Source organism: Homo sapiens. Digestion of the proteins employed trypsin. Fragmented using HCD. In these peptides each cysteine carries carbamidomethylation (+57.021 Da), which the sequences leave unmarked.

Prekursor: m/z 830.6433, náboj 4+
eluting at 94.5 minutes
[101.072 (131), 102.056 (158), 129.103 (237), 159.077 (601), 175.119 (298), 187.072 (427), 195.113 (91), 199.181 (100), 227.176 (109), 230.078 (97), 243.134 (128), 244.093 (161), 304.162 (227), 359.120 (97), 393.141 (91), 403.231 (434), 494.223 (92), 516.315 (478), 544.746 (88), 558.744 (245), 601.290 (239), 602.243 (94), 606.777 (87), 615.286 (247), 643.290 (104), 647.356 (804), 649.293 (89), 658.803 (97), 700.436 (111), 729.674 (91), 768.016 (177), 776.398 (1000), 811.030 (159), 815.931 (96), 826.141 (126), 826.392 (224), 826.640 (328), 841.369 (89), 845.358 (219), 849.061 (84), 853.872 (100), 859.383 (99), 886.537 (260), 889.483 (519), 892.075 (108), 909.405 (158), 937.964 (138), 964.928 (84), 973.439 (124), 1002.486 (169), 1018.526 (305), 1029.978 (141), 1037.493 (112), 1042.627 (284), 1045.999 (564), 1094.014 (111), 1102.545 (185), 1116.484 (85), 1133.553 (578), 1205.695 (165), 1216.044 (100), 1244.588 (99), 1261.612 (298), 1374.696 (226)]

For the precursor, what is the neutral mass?
Result 3318.544 Da; calc: (m/z − 1.00728) × 4.

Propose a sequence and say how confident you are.
DAGDKDKEQELSEEDKQLQDELEMLVER
Posterior probability: 99%

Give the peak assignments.
101.072 -> immonium Q; 102.056 -> immonium E; 159.077 -> a2; 175.119 -> y1; 187.072 -> b2; 243.134 -> internal EL; 244.093 -> b3; 304.162 -> y2; 359.120 -> b4; 403.231 -> y3; 494.223 -> b9^2+; 516.315 -> y4; 558.744 -> b10^2+; 602.243 -> b6; 606.777 -> b11-NH3^2+; 615.286 -> b11^2+; 647.356 -> y5; 649.293 -> b17^3+; 658.803 -> b12^2+; 729.674 -> b19^3+; 768.016 -> b20^3+; 776.398 -> y6; 811.030 -> b21^3+; 815.931 -> y13^2+; 826.141 -> p-H2O^4+; 826.392 -> p-NH3^4+; 826.640 -> p-NH3^4+ isotope; 841.369 -> b8-H2O; 845.358 -> b15^2+; 859.383 -> b8; 889.483 -> y7; 909.405 -> b16^2+; 937.964 -> y15^2+; 964.928 -> b17-NH3^2+; 973.439 -> b17^2+; 1002.486 -> y16^2+; 1018.526 -> y8; 1029.978 -> b18^2+; 1037.493 -> y17-NH3^2+; 1045.999 -> y17^2+; 1094.014 -> b19^2+; 1102.545 -> y18^2+; 1116.484 -> b10; 1133.553 -> y9; 1216.044 -> b21^2+; 1244.588 -> y10-NH3; 1261.612 -> y10; 1374.696 -> y11

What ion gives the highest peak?
Ion y6 is the peak at m/z 776.398: the last 6 residues (EMLVER), charge 1+.

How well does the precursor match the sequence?
Theoretical m/z = 830.6425, thus error = +1.0 ppm.

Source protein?
26S proteasome non-ATPase regulatory subunit 2 (PSMD2, Q13200), residues 35 to 62.

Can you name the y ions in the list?
y1, y2, y3, y4, y5, y6, y7, y8, y9, y10, y11, y13, y15, y16, y17 and y18.